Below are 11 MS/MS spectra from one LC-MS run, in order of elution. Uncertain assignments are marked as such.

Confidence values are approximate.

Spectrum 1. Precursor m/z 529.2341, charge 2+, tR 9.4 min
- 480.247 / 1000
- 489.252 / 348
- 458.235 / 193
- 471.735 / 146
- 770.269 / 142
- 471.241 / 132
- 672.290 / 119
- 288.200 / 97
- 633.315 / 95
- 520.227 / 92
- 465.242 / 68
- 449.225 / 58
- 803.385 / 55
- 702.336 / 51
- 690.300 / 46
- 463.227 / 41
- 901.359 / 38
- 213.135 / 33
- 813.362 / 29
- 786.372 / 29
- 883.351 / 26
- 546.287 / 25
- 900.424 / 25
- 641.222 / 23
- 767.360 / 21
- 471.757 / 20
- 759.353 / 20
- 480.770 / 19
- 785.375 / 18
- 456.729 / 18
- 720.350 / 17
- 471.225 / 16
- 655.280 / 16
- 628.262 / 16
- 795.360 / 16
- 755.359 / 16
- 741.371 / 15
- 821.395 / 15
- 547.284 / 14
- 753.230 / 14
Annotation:
y2: 288.200
precursor-H3PO4++: 480.247
precursor-H2O++: 520.227
y4: 546.287
y5: 633.315
b5: 641.222
b6-H3PO4: 672.290
y6-H2O: 702.336
y6: 720.350
b6-NH3: 753.230
b6: 770.269
b7-H3PO4: 785.375
y7-H3PO4: 803.385
b7: 883.351
y7: 901.359
ID: RT[Phospho]SSEELR [weak] or RTS[Phospho]SEELR [weak]
Same sequence; the site is what is uncertain.
Species: Homo sapiens

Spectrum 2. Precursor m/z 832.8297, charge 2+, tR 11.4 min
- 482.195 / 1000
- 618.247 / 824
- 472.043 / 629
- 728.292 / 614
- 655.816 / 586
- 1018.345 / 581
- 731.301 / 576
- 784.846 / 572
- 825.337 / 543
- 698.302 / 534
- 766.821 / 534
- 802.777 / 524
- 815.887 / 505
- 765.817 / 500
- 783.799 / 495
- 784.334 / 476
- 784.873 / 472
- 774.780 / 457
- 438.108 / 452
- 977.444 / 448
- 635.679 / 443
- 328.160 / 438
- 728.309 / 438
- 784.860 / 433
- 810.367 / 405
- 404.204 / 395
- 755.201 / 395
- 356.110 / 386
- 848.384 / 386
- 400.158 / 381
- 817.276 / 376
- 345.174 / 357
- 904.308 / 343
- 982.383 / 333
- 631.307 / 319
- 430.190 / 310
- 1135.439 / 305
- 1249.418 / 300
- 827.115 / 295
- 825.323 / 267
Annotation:
b4: 345.174
y7: 817.276
b9: 848.384
y8: 904.308
y9: 1018.345
y11-H3PO4: 1135.439
ID: SSGISSQNSSTS[Phospho]DGDR [weak] or SSGISSQNSST[Phospho]SDGDR [very weak] or SSGISSQNSS[Phospho]TSDGDR [very weak]
Same sequence; the site is what is uncertain.
Species: Homo sapiens

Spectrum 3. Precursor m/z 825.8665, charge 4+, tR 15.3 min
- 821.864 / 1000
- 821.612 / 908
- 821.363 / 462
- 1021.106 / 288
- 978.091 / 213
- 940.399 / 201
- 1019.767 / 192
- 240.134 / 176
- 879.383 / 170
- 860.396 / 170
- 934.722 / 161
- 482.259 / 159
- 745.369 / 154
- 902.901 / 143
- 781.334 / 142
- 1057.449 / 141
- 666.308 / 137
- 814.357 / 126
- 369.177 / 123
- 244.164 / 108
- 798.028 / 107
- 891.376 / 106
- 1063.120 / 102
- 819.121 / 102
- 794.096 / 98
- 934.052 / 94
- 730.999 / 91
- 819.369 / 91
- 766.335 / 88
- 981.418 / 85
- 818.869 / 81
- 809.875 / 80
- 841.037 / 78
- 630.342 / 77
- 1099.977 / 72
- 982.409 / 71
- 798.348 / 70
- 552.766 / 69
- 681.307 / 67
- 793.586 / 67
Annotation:
y2: 244.164
precursor-H2O++++: 821.363
precursor-NH3++++: 821.612
precursor-NH3++++ iso1: 821.864
ID: IYGC[Carbamidomethyl]ALPPGSSEGSEGEDDDYLPDNVTFAPK [weak]

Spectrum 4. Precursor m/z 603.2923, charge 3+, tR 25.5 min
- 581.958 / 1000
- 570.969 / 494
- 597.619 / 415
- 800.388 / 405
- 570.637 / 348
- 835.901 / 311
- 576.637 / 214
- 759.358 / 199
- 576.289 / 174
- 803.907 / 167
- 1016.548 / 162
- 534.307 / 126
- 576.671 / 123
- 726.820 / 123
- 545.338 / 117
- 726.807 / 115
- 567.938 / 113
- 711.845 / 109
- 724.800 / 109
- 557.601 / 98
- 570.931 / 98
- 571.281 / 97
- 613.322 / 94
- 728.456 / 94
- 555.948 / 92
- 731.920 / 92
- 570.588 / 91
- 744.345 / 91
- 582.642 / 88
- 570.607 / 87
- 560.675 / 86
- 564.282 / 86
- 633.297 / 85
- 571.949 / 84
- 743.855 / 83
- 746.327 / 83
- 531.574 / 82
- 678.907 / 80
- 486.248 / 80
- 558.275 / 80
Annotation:
y5: 545.338
precursor-H3PO4+++: 570.637
precursor-H3PO4+++ iso1: 570.969
precursor-CH4SO+++: 581.958
precursor-NH3+++: 597.619
y12-CH4SO++: 711.845
y12++: 743.855
y13++: 800.388
y14-CH4SO++: 803.907
y14++: 835.901
y9: 1016.548
ID: HAIM[Oxidation]RS[Phospho]PQM[Oxidation]VSAIVR [strong]
Intensity explained: 54%; Species: Homo sapiens; Residues whose order the peaks leave open: M4-S6, P7-V10, S11-R15

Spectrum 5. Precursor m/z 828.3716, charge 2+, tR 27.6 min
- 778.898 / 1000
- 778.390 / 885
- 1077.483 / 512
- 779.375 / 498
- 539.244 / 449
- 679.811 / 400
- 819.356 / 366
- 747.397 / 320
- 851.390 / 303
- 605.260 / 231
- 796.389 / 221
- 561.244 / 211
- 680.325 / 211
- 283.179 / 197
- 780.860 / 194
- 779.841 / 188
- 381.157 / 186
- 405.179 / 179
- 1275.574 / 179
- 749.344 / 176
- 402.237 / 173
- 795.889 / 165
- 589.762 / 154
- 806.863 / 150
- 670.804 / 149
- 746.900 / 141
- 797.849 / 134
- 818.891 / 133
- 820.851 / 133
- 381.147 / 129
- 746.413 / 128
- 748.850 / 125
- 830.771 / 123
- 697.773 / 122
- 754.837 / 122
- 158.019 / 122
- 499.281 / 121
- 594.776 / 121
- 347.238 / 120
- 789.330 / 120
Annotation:
b3-H3PO4: 283.179
b3: 381.157
y9++: 539.244
b5-H2O: 561.244
y10++: 589.762
y12-H3PO4++: 679.811
precursor-H3PO4++: 779.375
precursor-H2O++: 819.356
y7: 851.390
y9: 1077.483
y11: 1275.574
ID: AKT[Phospho]PTPEPFDSETR [strong]
Intensity explained: 36%; Species: Homo sapiens; Residues whose order the peaks leave open: A1-T3, P6-E7, P8-R14

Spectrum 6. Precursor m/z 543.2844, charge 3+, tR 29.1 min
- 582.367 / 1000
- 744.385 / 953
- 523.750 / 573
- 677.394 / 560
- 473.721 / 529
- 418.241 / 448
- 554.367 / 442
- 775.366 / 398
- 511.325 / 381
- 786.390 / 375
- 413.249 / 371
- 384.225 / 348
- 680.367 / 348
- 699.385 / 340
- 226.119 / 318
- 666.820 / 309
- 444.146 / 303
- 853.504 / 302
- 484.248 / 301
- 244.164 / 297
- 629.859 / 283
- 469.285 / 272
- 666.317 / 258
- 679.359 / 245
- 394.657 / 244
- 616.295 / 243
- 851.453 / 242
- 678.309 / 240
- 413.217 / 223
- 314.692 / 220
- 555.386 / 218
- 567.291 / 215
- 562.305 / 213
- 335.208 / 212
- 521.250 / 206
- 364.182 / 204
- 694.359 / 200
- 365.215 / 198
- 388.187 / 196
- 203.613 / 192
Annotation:
y2: 244.164
int(PGLP): 365.215
y7++: 388.187
b8-H2O++: 418.241
b4: 469.285
y5: 511.325
y10++: 523.750
b5: 582.367
y7-H3PO4: 677.394
y6: 678.309
y7: 775.366
y9-H3PO4: 851.453
b8: 853.504
ID: KRPSLPSSPS[Phospho]PGLPK [strong]
Intensity explained: 38%; Species: Homo sapiens; Residues whose order the peaks leave open: K1-S4, P6-S8, P11-L13, P14-K15

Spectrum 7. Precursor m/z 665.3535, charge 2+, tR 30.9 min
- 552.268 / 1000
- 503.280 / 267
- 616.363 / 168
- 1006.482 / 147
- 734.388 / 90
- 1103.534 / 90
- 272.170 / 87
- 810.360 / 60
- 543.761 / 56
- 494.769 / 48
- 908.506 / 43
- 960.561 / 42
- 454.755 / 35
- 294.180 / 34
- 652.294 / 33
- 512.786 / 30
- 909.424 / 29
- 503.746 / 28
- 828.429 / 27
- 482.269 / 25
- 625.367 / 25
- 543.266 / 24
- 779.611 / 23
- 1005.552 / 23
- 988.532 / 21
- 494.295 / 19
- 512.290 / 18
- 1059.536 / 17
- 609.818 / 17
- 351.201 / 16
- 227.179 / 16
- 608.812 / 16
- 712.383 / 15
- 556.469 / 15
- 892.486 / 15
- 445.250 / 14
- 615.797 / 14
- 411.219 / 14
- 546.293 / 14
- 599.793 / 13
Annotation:
b2: 227.179
y2: 272.170
int(PPV): 294.180
int(PPVG): 351.201
y9-H3PO4++: 454.755
y10-H3PO4++: 503.280
y9++: 503.746
y10-H2O++: 543.266
y10-NH3++: 543.761
y10++: 552.268
y11++: 608.812
precursor-H3PO4++: 616.363
y5: 652.294
y7-H3PO4: 712.383
y7: 810.360
y9-H3PO4: 908.506
y8: 909.424
b10-H3PO4: 960.561
y10-H3PO4: 1005.552
y9: 1006.482
y10: 1103.534
ID: LLPPVGTGRS[Phospho]PR [very strong]
Intensity explained: 83%; Species: Homo sapiens; Residues whose order the peaks leave open: G6-T7, G8-S10, P11-R12

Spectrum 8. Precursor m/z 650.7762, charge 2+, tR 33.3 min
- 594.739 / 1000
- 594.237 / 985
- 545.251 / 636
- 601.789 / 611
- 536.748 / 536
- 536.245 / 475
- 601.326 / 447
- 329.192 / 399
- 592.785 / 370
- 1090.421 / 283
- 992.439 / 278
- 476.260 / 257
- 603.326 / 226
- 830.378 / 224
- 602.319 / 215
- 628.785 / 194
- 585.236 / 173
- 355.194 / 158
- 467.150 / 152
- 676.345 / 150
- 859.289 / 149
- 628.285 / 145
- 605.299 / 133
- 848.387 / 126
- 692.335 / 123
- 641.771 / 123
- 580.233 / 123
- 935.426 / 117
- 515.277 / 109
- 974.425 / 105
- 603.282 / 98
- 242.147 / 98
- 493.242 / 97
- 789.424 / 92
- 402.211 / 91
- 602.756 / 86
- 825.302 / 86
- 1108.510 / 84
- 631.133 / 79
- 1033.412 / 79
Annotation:
y3: 329.192
b4: 355.194
y4: 476.260
y11-H3PO4++: 545.251
y11-H2O++: 585.236
y11++: 594.237
y11++ iso1: 594.739
precursor-H3PO4++: 601.789
y5: 605.299
precursor-H2O++: 641.771
y6: 692.335
b8: 825.302
y8-H3PO4: 848.387
y9-H3PO4: 935.426
y10-H3PO4: 992.439
y10: 1090.421
ID: LPGSSS[Phospho]SEFPGR [weak] or LPGSS[Phospho]SSEFPGR [weak]
Same sequence; the site is what is uncertain.
Species: Homo sapiens

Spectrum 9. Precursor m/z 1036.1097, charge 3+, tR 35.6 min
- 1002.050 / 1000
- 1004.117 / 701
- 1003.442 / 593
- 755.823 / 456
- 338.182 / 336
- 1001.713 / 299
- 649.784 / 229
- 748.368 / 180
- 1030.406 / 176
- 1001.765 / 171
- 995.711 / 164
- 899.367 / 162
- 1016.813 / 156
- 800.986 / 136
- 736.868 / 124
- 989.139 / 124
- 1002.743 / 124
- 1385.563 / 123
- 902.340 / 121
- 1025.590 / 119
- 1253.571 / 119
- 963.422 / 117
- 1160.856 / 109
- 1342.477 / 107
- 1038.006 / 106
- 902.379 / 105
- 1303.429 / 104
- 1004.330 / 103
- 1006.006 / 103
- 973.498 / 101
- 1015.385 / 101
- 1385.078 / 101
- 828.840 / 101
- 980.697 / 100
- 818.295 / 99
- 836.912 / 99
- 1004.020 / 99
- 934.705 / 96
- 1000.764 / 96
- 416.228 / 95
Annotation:
y2: 338.182
y11++: 649.784
y13++: 755.823
precursor-H3PO4+++: 1003.442
b25++: 1385.078
ID: KPLPTAAAQC[Carbamidomethyl]S[Phospho]FEDPDSAVDDRDSDYR [very weak] or KPLPT[Phospho]AAAQC[Carbamidomethyl]SFEDPDSAVDDRDSDYR [very weak]
Same sequence; the site is what is uncertain.

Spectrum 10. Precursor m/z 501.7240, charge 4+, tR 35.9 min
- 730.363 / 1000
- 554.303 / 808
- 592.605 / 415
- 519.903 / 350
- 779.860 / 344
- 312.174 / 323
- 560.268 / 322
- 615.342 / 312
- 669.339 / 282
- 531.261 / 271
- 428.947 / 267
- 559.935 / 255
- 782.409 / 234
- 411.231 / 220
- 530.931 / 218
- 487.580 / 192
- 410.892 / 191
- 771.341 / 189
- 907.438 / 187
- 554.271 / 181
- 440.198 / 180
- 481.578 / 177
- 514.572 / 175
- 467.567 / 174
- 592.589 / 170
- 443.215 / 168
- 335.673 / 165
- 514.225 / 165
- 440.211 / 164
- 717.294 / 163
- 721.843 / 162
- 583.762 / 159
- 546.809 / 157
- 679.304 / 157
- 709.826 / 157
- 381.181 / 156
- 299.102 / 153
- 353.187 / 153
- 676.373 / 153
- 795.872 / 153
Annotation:
y2: 312.174
y10+++: 443.215
y12+++: 519.903
y9-H3PO4++: 546.809
y4: 554.303
y14+++: 592.605
y10-H3PO4++: 615.342
y5: 669.339
b12-NH3++: 717.294
y11++: 721.843
y12-H3PO4++: 730.363
y6: 782.409
y13-H3PO4++: 795.872
ID: EVSMDDHKLS[Phospho]LDELHR [very strong]
Intensity explained: 46%; Species: Homo sapiens; Residues whose order the peaks leave open: E1-V2, S3-M4, H7-S10, E13-L14, H15-R16

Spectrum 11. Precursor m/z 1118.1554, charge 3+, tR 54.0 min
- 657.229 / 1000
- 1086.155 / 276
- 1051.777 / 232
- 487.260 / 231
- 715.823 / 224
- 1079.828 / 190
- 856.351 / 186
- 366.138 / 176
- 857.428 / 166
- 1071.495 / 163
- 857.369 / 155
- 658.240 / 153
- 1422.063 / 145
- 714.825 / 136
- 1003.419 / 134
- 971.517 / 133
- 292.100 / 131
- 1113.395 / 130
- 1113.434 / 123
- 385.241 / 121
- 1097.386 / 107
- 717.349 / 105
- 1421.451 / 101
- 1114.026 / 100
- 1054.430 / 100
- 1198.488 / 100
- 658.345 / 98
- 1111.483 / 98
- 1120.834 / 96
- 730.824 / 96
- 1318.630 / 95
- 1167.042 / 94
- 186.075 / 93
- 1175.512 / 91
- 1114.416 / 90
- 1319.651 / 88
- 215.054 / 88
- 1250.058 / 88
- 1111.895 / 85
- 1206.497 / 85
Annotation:
b4: 385.241
y5: 487.260
y14++: 714.825
y8: 856.351
b9: 857.428
y9: 1003.419
b22++: 1175.512
b13: 1319.651
ID: TVAISDAAQLPHDYC[Carbamidomethyl]TT[Phospho]PGGTLFSTT[Phospho]PGGTR [weak] or TVAISDAAQLPHDYC[Carbamidomethyl]T[Phospho]TPGGTLFSTT[Phospho]PGGTR [very weak] or TVAISDAAQLPHDYC[Carbamidomethyl]TT[Phospho]PGGTLFS[Phospho]TTPGGTR [very weak] or TVAISDAAQLPHDY[Phospho]C[Carbamidomethyl]TTPGGTLFSTT[Phospho]PGGTR [very weak]
Same sequence; the site is what is uncertain.

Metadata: The sample derives from Homo sapiens. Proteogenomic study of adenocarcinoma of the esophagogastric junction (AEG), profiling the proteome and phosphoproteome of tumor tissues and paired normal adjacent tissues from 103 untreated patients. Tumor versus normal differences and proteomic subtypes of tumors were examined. Peptides were produced with trypsin as the protease. MS instrument: autoflex.